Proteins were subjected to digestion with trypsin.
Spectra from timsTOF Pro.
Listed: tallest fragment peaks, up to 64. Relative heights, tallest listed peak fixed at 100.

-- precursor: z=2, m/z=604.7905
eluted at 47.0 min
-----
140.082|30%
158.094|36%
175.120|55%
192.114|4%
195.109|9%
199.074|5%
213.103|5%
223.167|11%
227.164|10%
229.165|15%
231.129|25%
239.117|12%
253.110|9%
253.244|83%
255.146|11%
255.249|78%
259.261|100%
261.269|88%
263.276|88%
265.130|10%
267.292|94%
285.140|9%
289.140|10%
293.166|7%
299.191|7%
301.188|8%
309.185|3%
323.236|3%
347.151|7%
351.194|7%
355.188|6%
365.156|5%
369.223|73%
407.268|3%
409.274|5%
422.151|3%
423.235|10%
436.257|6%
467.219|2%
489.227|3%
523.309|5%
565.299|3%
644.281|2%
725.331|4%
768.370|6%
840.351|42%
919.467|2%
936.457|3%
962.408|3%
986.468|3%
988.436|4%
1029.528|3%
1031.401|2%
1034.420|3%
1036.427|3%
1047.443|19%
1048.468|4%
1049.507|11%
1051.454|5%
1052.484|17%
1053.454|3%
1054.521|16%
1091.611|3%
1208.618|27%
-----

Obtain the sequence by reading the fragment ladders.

For precursor m/z 604.7905 and charge 2+: neutral mass 1207.566 Da.

We read the y series from the C-terminus, starting from water plus a proton (19.018):
y1 175.120: +156.102 = R
y3 369.223: +194.103 = tentatively P + P
y5 644.281: +275.058 = possibly C(+57.02) + D (order not shown)
From the end of the y ladder to the whole peptide (MH+): 564.29 = possibly E + M, after taking off the terminal +304.21 (order not shown)

The b series is read from the N-terminus and starts from a proton (1.007):
b1 436.257: +435.250 = M with the terminal +304.21
b2 565.299: +129.042 = E
b3 725.331: +160.032 = C(+57.02)
b4 840.351: +115.020 = D
Whole peptide (MH+, less water) minus the last b ion: 350.21 = an unresolved gap

Reading, N- to C-terminus: [TMTpro]-MEC[Carbamidomethyl]D[194.103 Da]R (unresolved stretches are given as masses).

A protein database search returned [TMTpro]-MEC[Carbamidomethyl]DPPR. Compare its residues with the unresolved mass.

194.103: PP, 194.106 by calculation
Whole peptide: calculated 1207.565 Da, measured 1207.566.

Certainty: highly likely
Fragment ions: 369.223 is y3, 175.120 is y1, 840.351 is b4, 158.094 is y1-NH3, 255.146 is y2-NH3, 436.257 is b1, 725.331 is b3, 565.299 is b2, 644.281 is y5, 467.219 is y4-NH3